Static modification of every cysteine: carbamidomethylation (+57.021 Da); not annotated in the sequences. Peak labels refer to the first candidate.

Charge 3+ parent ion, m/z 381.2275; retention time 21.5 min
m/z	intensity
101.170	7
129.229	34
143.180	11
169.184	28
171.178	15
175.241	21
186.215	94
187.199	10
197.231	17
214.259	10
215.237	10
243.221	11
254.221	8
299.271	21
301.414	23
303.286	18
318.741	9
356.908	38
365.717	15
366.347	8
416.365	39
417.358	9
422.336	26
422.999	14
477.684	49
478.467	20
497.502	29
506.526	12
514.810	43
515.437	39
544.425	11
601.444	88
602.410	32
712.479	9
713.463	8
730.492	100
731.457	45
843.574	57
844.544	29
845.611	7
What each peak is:
* 365.717 = y6 2+
Call: LGQIEGKLQR (confidence 0.60)

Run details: The sample: run type: standard. Peptides were fragmented with HCD. The peptides are synthetic standards.